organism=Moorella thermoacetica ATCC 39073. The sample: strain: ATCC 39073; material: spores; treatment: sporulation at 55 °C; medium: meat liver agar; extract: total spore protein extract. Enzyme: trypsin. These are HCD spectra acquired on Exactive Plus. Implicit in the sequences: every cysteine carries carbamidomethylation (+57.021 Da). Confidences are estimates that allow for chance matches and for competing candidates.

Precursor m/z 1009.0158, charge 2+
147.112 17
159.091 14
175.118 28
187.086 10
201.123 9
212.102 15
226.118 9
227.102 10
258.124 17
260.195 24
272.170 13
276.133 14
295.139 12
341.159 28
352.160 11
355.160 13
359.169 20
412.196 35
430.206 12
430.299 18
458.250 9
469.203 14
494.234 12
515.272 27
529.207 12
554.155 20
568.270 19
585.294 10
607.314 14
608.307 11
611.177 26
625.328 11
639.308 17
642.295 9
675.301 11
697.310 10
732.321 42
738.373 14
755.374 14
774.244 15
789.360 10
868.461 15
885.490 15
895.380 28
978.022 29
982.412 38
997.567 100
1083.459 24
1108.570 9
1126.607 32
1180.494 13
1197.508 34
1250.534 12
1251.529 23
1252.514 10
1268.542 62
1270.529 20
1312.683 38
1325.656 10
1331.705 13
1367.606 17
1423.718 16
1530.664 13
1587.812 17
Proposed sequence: AWTAFQWEPQDQVAVLK
ID confidence: confident
Competing matches: none
Chemical formula: C95H137N23O26 | Precursor mass error: +3.2 ppm | Cleavages seen: 9 of 16 | Precursor neutral mass: 2016.017 Da | Residues the ladder does not order: A1-W2, F5-Q6, P9-V13, A14-V15
Assignments: 147.112 y1+, 260.195 y2+, 430.299 y4+, 997.567 y9+, 1126.607 y10+, 1312.683 y11+, 1587.812 y13+, 258.124 b2+, 359.169 b3+, 430.206 b4+, 1423.718 y12-NH3+, 341.159 b3-H2O+, 412.196 b4-H2O+, 355.160 internal-EPQ, 469.203 internal-PQDQ, 568.270 internal-PQDQV, 639.308 internal-PQDQVA, 159.091 Imm-W